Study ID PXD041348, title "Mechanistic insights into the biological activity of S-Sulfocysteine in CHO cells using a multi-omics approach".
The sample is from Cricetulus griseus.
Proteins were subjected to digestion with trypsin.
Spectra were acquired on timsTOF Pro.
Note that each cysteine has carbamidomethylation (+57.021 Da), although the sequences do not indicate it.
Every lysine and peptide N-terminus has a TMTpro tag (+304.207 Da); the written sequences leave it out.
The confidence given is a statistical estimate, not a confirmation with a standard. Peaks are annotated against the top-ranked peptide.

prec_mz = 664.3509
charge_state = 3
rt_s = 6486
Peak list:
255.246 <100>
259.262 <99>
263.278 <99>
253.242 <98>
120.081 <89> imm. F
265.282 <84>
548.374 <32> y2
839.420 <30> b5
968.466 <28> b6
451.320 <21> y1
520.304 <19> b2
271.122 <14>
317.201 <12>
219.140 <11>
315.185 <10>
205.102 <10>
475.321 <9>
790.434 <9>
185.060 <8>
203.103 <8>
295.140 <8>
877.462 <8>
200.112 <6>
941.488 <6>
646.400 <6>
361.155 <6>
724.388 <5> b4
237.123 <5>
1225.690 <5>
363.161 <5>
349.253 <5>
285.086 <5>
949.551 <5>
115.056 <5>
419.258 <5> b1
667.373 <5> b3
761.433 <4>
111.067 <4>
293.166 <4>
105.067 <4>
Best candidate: NTFGDEVFNDPK
Confidence: firm, 99%
Next best: -
Mods: only the fixed ones | Formula: C77[13C]14H137N17[15N]4O28 | Share of listed intensity explained: 26% | Bond coverage: 8 of 11 | Precursor neutral mass: 1990.031 Da | Peptide ends: one end was not made by the enzyme | Residues the ladder does not order: V7-D10